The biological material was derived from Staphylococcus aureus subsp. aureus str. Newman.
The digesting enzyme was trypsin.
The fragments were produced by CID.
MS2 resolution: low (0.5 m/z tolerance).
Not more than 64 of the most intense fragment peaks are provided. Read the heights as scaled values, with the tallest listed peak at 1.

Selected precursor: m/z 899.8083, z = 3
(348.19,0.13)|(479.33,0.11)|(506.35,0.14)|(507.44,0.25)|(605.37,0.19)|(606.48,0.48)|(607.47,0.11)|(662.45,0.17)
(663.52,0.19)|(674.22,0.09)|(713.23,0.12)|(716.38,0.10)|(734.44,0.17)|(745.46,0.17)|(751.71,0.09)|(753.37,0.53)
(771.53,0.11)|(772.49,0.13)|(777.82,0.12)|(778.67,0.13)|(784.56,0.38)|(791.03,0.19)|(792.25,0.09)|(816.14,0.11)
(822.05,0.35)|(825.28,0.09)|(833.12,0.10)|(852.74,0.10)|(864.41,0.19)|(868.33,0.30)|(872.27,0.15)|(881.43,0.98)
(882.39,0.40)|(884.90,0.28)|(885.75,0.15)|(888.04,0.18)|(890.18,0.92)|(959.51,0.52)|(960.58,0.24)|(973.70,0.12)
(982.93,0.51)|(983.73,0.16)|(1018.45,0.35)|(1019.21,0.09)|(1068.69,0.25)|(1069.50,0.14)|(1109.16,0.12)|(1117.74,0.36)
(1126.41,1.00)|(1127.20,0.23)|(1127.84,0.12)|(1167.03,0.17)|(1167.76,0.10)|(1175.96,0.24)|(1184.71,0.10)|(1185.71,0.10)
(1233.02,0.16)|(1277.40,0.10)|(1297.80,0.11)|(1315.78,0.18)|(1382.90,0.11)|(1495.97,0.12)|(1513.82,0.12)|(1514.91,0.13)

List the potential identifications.
AYLVDTAK[+57.0215]PTPTPTPKPSTPTTNNK (probable, 90%)

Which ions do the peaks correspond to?
674.22 (y6), 959.51 (y9), 1184.71 (y11), 1382.90 (y13), 791.03 (y15^2), 890.18 (y17^2), 982.93 (y18^2), 1018.45 (y19^2), 1068.69 (y20^2), 1126.41 (y21^2), 1175.96 (y22^2), 784.56 (y22^3), 822.05 (y23^3), 348.19 (b3), 663.52 (b6), 734.44 (b7), 1117.74 (b10), 1315.78 (b12), 1513.82 (b14), 716.38 (b7-H2O), 1297.80 (b12-H2O), 960.58 (y9 M+1), 1514.91 (b14 M+1)